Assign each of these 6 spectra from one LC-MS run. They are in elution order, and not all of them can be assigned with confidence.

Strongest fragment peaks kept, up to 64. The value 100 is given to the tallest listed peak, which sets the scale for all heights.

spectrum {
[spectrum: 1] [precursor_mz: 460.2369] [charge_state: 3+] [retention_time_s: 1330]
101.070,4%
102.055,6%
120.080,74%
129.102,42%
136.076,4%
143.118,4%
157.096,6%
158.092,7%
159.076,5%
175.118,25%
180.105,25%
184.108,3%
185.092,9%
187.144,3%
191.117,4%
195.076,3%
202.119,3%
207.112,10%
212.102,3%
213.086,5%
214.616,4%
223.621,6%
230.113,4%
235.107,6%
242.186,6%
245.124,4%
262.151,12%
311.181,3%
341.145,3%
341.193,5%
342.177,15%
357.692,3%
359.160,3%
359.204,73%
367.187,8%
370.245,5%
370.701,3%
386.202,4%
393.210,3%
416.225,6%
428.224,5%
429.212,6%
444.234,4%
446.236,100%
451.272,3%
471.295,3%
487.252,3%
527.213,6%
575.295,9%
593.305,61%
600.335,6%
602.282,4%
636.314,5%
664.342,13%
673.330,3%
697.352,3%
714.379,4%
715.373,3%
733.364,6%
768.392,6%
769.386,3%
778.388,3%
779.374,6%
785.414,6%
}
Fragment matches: 175.118 = y1 +R, 262.151 = y2 +S, 359.204 = y3 +P, 180.105 = y3^2, 446.236 = y4 +S, 223.621 = y4^2, 593.305 = y5 +F, 664.342 = y6 +A, 778.388 = y7 +N, 242.186 = b2 +LK, 370.245 = b3 +Q, 471.295 = b4 +T, 600.335 = b5 +E, 714.379 = b6 +N, 357.692 = b6^2, 785.414 = b7 +A, 393.210 = b7^2, 158.092 = y1-NH3, 245.124 = y2-NH3, 341.193 = y3-H2O, 342.177 = y3-NH3, 428.224 = y4-H2O, 429.212 = y4-NH3, 214.616 = y4-H2O^2, 575.295 = y5-H2O, 697.352 = b6-NH3, 768.392 = b7-NH3, 157.096 = int(SP-CO), 185.092 = int(SP), 202.119 = int(QT-CO), 207.112 = int(FS-CO), 212.102 = int(QT-H2O), 230.113 = int(QT), 235.107 = int(FS), 487.252 = int(KQTE), 101.070 = imm(Q), 102.055 = imm(E), 120.080 = imm(F)
Top hit: LKQTENAFSPSR via the M+1 peak, uncertain; LKQTEN(deam)AFSPSR, outside chance
Taxon: Mus musculus

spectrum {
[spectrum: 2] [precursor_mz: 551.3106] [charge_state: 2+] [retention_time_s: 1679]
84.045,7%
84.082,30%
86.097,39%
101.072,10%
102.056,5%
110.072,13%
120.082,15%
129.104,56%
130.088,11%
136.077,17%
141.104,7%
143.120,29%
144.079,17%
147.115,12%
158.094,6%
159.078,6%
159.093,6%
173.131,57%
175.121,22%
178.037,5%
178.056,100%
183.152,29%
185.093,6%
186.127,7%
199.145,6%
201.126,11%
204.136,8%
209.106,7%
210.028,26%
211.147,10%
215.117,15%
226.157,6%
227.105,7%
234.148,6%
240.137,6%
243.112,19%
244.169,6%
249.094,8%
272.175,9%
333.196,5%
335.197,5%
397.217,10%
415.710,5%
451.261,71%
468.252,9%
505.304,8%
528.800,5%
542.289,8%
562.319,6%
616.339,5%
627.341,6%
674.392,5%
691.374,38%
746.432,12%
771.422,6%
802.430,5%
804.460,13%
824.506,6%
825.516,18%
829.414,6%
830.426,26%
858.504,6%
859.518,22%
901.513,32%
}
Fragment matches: 147.115 = y1 +K, 234.148 = y2 +S, 335.197 = y3 +T, 505.304 = y5 +AV, 691.374 = y6 +E(cam), 804.460 = y7 +I, 901.513 = y8 +P, 451.261 = y8^2, 201.126 = b2 +TV, 129.104 = y1-H2O, 130.088 = y1-NH3, 173.131 = a2, 397.217 = int(PIE(cam)), 468.252 = int(PIE(cam)A), 84.082 = imm(K-NH3), 86.097 = imm(L/I)
Top hit: TVPIE(cam)AVTSK, favoured

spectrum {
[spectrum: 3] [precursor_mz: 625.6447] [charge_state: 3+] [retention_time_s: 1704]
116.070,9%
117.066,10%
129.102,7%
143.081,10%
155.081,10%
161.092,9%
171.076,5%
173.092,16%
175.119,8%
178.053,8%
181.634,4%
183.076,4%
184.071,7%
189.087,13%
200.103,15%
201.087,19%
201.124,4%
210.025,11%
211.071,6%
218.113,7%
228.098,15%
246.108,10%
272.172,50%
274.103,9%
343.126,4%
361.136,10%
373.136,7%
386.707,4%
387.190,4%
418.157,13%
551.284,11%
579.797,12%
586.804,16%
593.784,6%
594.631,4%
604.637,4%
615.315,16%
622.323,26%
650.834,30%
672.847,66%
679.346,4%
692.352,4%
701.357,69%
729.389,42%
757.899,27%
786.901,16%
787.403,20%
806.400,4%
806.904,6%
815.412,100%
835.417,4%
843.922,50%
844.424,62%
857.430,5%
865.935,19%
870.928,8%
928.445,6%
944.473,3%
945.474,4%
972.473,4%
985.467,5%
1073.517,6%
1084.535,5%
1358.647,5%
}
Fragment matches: 175.119 = y1 +R, 272.172 = y2 +P, 844.424 = y7, 945.474 = y8 +T, 551.284 = y10^2 +GV, 586.804 = y11^2 +A, 622.323 = y12^2 +A, 672.847 = y13^2 +T, 729.389 = y14^2 +I, 815.412 = y15^2 +D(cam), 843.922 = y16^2 +G, 189.087 = b2 +ST, 246.108 = b3 +G, 418.157 = b4 +D(cam), 928.445 = y8-NH3, 1084.535 = y10-NH3, 806.400 = y15-H2O^2, 806.904 = y15-NH3^2, 835.417 = y16-NH3^2, 171.076 = b2-H2O, 228.098 = b3-H2O, 161.092 = a2, 218.113 = a3, 143.081 = int(AA), 155.081 = int(TA-H2O), 173.092 = int(TA), 183.076 = int(EA-H2O), 200.103 = int(AAG), 201.087 = int(EA), 201.124 = int(VT), 387.190 = int(D(cam)IT)
Top hit: STGD(cam)ITAAGVTEASREPR, outside chance; STGDITAAGVTE(cam)ASREPR, outside chance; (cam)-STGDITAAGVTEASREPR, outside chance

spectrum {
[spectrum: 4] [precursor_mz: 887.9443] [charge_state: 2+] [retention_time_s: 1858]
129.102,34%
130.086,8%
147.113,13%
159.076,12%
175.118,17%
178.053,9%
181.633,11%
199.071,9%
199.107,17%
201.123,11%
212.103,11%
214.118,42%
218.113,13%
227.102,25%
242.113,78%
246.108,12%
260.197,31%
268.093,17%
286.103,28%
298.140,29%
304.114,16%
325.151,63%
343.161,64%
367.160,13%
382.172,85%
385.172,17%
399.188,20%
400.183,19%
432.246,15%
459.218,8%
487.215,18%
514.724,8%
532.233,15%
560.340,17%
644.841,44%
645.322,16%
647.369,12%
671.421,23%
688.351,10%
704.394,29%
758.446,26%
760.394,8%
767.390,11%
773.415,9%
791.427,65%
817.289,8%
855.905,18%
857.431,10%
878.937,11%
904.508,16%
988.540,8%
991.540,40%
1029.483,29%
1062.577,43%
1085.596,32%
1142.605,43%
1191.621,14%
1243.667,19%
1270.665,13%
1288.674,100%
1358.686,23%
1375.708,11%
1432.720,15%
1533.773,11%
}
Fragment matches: 147.113 = y1 +K, 260.197 = y2 +L, 432.246 = y4 +GD, 560.340 = y5 +K, 647.369 = y6 +S, 704.394 = y7 +G, 791.427 = y8 +S, 904.508 = y9 +I, 991.540 = y10 +S, 1062.577 = y11 +A, 1191.621 = y12 +E, 1288.674 = y13 +P, 644.841 = y13^2, 1375.708 = y14 +S, 688.351 = y14^2, 1432.720 = y15 +G, 1533.773 = y16 +T, 767.390 = y16^2, 242.113 = b3 +(fo)-GGV, 343.161 = b4 +T, 400.183 = b5 +G, 487.215 = b6 +S, 129.102 = y1-H2O, 130.086 = y1-NH3, 773.415 = y8-H2O, 1270.665 = y13-H2O, 1358.686 = y14-NH3, 325.151 = b4-H2O, 382.172 = b5-H2O, 214.118 = a3, 459.218 = a6, 878.937 = prec-H2O^2, 159.076 = int(TG), 199.107 = int(PE-CO), 201.123 = int(VT), 227.102 = int(PE), 246.108 = int(TGS), 298.140 = int(PEA), 385.172 = int(SPEA)
Top hit: (fo)-GGVTGSPEASISGSKGDLK, probable
Bonds covered: 15 of 18
Taxon: Mus musculus

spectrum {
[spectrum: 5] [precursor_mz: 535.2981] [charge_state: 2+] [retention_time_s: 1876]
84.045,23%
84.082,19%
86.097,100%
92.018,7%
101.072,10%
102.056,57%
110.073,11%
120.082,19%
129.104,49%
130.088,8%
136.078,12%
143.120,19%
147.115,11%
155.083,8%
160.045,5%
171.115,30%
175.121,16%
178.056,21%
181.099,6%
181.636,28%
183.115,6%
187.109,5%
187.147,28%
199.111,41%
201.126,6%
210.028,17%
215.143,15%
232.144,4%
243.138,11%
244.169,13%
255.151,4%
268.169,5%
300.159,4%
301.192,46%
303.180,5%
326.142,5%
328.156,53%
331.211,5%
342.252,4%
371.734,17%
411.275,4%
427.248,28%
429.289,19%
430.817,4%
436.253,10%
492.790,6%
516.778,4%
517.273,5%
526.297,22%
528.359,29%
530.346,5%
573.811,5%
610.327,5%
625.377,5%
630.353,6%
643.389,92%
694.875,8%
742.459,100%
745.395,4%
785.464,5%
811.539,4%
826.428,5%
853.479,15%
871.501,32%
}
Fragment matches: 147.115 = y1 +K, 244.169 = y2 +P, 301.192 = y3 +G, 429.289 = y4 +K, 528.359 = y5 +V, 643.389 = y6 +D, 742.459 = y7 +V, 371.734 = y7^2, 871.501 = y8 +E, 436.253 = y8^2, 199.111 = b2 +(fo)-GL, 328.156 = b3 +E, 129.104 = y1-H2O, 130.088 = y1-NH3, 411.275 = y4-H2O, 625.377 = y6-H2O, 427.248 = y8-H2O^2, 181.099 = b2-H2O, 171.115 = a2, 300.159 = a3, 526.297 = prec-H2O^2, 155.083 = int(GP), 215.143 = int(LE-CO), 243.138 = int(LE), 84.045 = imm(E-H2O), 84.082 = imm(K-NH3), 86.097 = imm(L/I), 102.056 = imm(E)
Top hit: (fo)-GLEVDVKGPK, probable
Bonds covered: 8 of 9
Taxon: Mus musculus

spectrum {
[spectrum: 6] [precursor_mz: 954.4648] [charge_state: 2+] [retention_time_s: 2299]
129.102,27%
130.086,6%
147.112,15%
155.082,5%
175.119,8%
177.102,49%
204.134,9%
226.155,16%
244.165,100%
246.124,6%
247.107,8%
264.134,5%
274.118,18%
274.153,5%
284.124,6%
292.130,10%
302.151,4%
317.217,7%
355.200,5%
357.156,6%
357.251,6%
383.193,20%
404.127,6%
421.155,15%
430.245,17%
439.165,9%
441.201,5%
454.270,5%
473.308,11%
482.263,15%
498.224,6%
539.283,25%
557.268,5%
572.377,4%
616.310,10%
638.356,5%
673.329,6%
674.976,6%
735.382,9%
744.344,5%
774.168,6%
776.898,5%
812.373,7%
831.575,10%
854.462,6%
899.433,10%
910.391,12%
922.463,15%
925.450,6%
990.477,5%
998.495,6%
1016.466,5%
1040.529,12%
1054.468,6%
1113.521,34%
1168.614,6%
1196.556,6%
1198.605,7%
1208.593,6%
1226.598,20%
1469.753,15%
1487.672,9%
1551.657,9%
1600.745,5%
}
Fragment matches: 147.112 = y1 +K, 244.165 = y2 +P, 357.251 = y3 +I, 854.462 = y8, 1040.529 = y10 +GE, 1168.614 = y11 +K, 1469.753 = y14 +PGF, 735.382 = y14^2, 292.130 = b2 +(cam)-FS, 439.165 = b3 +M(ox), 1054.468 = b9, 1551.657 = b14, 129.102 = y1-H2O, 130.086 = y1-NH3, 226.155 = y2-H2O, 454.270 = y4-H2O, 274.118 = b2-H2O, 421.155 = b3-H2O, 1487.672 = b14-CH4SO, 177.102 = a1, 264.134 = a2, 922.463 = prec-CH4SO^2, 155.082 = int(PG), 284.124 = int(EGP), 302.151 = int(PGF), 383.193 = int(GPEV), 430.245 = int(PGFK), 441.201 = int(PEVD), 616.310 = int(PGFKGE)
Top hit: (cam)-FSM(ox)PGFKGEGPEVDIPK, favoured

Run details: The material is from Mus musculus. Sample details: material: keratinocytes; genotype: Cre-inducible TurboID-MAP3K1 transgenic. enzyme=trypsin. Run on Orbitrap Eclipse, fragmented with HCD.